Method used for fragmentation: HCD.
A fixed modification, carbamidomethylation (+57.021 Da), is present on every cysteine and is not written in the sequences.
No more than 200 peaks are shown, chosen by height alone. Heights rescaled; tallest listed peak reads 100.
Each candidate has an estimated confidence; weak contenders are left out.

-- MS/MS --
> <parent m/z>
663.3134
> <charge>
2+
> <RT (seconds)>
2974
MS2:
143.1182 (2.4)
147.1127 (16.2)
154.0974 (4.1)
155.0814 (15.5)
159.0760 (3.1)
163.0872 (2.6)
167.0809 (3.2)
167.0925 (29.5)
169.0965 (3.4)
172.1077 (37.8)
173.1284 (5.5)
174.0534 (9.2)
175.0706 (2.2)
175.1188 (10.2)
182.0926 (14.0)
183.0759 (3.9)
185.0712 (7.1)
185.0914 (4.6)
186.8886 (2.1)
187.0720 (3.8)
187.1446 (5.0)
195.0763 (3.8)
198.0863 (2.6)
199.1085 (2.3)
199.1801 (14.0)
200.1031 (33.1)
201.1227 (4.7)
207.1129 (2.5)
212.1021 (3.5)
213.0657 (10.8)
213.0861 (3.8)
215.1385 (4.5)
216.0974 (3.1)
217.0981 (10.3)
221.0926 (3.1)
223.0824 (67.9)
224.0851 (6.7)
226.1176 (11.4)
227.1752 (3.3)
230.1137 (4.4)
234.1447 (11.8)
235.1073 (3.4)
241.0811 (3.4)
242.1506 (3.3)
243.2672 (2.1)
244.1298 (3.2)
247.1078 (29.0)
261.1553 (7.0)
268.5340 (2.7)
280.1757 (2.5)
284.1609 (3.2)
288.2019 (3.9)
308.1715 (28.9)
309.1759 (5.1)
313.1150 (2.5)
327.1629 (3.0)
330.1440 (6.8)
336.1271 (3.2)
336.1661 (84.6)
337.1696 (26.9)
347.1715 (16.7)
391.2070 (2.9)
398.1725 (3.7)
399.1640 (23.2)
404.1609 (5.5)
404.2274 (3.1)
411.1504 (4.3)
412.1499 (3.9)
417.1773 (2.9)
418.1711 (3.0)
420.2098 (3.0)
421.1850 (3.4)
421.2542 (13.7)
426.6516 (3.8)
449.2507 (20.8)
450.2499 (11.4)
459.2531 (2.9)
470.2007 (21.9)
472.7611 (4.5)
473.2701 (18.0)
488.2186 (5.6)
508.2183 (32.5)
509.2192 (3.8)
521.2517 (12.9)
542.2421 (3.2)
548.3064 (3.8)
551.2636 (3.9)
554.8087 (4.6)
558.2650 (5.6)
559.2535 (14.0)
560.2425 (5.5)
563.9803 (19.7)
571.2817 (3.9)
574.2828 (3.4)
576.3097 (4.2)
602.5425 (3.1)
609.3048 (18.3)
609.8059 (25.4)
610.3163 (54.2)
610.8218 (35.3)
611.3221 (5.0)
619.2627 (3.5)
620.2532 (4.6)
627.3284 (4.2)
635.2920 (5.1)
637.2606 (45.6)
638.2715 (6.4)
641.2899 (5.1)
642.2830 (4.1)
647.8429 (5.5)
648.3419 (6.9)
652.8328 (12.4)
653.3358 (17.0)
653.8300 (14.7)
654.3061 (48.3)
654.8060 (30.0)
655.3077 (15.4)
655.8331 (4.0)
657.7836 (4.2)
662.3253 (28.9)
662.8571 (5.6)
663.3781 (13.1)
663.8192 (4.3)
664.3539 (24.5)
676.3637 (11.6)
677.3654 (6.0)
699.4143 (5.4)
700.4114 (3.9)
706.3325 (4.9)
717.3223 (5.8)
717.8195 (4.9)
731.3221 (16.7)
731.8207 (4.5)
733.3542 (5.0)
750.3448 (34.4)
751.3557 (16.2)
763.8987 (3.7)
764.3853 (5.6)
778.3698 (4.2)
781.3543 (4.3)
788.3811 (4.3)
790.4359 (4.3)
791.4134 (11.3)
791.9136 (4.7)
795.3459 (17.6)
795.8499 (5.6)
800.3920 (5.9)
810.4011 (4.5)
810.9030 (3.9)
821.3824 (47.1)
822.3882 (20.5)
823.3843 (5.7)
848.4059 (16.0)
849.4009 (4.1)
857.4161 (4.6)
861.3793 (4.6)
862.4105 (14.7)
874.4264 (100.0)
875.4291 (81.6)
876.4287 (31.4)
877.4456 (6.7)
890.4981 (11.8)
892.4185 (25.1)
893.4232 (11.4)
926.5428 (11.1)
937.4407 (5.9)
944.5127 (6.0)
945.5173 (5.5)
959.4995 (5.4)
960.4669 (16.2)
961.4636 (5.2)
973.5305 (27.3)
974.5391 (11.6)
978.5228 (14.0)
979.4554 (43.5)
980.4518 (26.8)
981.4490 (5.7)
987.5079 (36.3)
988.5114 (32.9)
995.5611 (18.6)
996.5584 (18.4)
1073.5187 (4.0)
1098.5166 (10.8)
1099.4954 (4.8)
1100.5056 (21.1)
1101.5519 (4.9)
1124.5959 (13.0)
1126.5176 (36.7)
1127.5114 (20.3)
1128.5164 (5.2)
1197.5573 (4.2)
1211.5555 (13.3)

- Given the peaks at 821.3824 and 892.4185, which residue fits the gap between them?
  Gap of 71.0361 observed, consistent with residue mass 71.0371 for alanine (A).

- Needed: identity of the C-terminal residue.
  Lysine, i.e. K.

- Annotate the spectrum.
  147.1127 → y1
261.1553 → y2
421.1850 → y3
508.2183 → y4
637.2606 → y5
750.3448 → y6
821.3824 → y7
892.4185 → y8
979.4554 → y9
1126.5176 → y10
1197.5573 → y11
200.1031 → b2
347.1715 → b3
244.1298 → y2-NH3
404.1609 → y3-NH3
182.0926 → b2-H2O
183.0759 → b2-NH3
330.1440 → b3-NH3
417.1773 → b4-NH3
488.2186 → b5-NH3
558.2650 → b6-H2O
559.2535 → b6-NH3
800.3920 → b8-H2O
172.1077 → a2
654.3061 → prec-H2O 2+
212.1021 → int SAA-H2O
230.1137 → int SAA
509.2192 → y4 M+1
654.8060 → prec-H2O 2+ M+1
655.3077 → prec-H2O 2+ M+2
822.3882 → y7 M+1
823.3843 → y7 M+2
893.4232 → y8 M+1
980.4518 → y9 M+1
981.4490 → y9 M+2
1127.5114 → y10 M+1
1128.5164 → y10 M+2

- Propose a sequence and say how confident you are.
  QAFSAAIESCNK - 99%